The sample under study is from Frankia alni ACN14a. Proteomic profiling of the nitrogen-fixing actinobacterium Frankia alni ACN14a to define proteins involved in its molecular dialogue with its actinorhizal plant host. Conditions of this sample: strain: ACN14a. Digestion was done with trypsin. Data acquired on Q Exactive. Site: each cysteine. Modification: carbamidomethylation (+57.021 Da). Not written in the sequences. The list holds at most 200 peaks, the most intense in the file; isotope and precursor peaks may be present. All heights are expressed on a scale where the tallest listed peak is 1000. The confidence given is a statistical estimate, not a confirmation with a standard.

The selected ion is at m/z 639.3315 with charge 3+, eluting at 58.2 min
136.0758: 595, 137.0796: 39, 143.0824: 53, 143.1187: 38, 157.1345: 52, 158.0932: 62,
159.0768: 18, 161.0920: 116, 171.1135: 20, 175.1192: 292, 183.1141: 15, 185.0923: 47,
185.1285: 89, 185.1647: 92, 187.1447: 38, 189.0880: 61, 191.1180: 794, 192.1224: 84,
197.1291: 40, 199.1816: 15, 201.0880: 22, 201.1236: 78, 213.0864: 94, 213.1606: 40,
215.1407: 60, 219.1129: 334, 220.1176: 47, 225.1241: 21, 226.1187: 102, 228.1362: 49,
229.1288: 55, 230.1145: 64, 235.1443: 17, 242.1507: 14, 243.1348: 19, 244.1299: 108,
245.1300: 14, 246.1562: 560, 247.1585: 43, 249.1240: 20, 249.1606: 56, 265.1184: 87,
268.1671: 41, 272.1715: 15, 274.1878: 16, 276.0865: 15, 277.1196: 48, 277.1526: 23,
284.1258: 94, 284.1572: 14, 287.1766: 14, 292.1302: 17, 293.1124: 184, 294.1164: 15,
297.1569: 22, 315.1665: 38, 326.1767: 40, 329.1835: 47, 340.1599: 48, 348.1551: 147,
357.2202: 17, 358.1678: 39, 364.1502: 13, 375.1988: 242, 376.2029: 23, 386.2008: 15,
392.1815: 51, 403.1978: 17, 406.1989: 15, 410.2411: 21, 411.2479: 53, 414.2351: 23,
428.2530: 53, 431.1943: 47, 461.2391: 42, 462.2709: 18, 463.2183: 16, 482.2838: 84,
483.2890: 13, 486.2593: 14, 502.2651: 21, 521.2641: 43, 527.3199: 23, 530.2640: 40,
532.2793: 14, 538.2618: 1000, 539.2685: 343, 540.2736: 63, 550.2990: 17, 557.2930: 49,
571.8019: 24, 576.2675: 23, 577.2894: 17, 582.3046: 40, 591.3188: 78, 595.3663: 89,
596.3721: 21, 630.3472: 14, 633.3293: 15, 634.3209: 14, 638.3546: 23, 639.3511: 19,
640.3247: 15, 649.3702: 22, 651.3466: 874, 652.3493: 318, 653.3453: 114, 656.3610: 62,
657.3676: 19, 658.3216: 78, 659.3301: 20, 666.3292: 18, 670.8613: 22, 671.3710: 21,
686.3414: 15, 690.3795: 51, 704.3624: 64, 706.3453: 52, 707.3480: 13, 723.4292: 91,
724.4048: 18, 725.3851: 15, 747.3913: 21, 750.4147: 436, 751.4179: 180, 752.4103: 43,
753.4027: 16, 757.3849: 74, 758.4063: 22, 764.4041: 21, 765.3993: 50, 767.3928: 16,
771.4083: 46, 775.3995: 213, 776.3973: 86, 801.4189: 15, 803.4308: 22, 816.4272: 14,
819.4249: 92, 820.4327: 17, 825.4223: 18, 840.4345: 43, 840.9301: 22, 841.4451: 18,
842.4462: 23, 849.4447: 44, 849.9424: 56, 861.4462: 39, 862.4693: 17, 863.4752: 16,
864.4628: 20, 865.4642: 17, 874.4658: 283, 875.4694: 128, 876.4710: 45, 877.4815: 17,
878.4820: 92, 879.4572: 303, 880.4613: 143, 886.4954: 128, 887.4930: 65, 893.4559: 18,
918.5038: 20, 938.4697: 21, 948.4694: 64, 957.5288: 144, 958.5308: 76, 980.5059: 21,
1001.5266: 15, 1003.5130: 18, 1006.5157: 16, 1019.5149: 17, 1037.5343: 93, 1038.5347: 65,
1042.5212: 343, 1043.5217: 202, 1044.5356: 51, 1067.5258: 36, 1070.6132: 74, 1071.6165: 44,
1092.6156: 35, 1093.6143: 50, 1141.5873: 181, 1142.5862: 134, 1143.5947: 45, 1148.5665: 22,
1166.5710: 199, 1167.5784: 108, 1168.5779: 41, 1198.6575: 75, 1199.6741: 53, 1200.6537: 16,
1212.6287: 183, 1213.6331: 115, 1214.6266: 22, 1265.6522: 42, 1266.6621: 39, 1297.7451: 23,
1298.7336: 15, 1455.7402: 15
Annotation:
ion	m/z
imm(Y)	136.0758
imm(Y)+i	137.0796
int. AV-CO	143.1187
y1-NH3	158.0932
int. AV	171.1135
y1	175.1192
int. VL-CO	185.1647
a2	191.1180
a2+i	192.1224
int. EA	201.0880
int. VL	213.1606
int. EL-CO	215.1407
b2	219.1129
b2+i	220.1176
int. EL-H2O	225.1241
y2-NH3	229.1288
int. EL	243.1348
int. DK	244.1299
y2	246.1562
y2+i	247.1585
int. FE-CO	249.1240
int. LY-CO	249.1606
int. YE-CO	265.1184
int. FE	277.1196
int. LY	277.1526
int. YE	293.1124
int. YE+i	294.1164
int. DKA	315.1665
y5^2	326.1767
b3	348.1551
int. YEA	364.1502
y3	375.1988
y3+i	376.2029
int. VYE	392.1815
int. LYE	406.1989
int. DKAV	414.2351
int. LDKA	428.2530
b4	461.2391
int. KAVY	462.2709
int. AVYE	463.2183
int. ELDK	486.2593
y4	538.2618
y4+i	539.2685
y4+2i	540.2736
b5	576.2675
b11^2	633.3293
y5-NH3	634.3209
y5	651.3466
y5+i	652.3493
y11^2	670.8613
b6	704.3624
y6	750.4147
y6+i	751.4179
b7-H2O	757.3849
b7	775.3995
b7+i	776.3973
y14-H2O^2	840.4345
y14-H2O^2+i	840.9301
y14^2	849.4447
y14^2+i	849.9424
y7-H2O	861.4462
b8	874.4658
b8+i	875.4694
b8+2i	876.4710
b8+3i	877.4815
y7	879.4572
y7+i	880.4613
b9-H2O	1019.5149
b9	1037.5343
b9+i	1038.5347
y8	1042.5212
y8+i	1043.5217
y9	1141.5873
y9+i	1142.5862
y9+2i	1143.5947
b10-H2O	1148.5665
b10	1166.5710
b10+i	1167.5784
b10+2i	1168.5779
y10	1212.6287
y10+i	1213.6331
y10+2i	1214.6266
b11	1265.6522
b11+i	1266.6621
y12	1455.7402
Proposed peptide: AFELDKAVYEVLYEAR - 0.99
Modifications: none; Molecular formula: C89H134N20O27; Cleavages seen: 14 of 15; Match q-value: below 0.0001; Source protein: Maltokinase (FRAAL5901, Q0RDE3); Order taken from the database: A1-F2
Another precursor seems to contribute: TSPDAFVQLAYQLAHVR [z=3] - b2 189.0880, y2 274.1878, y3 411.2479, y4 482.2838, y5 595.3663, y6 723.4292, y7 886.4954, y8 957.5288, y9 1070.6132, y11 1297.7451